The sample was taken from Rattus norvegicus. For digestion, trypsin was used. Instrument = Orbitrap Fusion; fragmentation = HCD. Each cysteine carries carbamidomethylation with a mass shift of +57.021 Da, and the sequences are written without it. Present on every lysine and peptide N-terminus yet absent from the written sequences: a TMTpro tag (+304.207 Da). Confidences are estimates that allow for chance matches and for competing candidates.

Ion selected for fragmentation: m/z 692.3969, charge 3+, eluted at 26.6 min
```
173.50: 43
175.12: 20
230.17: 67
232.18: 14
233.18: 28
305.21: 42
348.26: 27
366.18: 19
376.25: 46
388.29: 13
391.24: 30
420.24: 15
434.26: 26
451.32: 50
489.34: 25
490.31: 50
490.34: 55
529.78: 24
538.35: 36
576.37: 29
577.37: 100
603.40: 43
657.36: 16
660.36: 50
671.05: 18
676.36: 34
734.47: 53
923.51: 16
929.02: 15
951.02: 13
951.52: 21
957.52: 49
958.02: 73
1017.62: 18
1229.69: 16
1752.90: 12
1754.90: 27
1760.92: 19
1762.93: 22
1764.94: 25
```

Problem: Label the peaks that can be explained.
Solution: tag ion 305.21 | b1 434.26 | y1 451.32 | b6^2+ 529.78 | y2 538.35 | b3 676.36 | y4 734.47 | y7 1017.62

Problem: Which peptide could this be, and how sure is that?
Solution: EQNPERPSVPVSK (near certain)

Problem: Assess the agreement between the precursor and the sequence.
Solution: We calculate m/z 692.3962, so the error is +1.0 ppm.

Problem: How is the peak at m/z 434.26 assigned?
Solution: m/z: 434.26 | Ion: b1 | Description: the first residue (E), charge 1+

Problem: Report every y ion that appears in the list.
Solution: y1, y2, y4 and y7.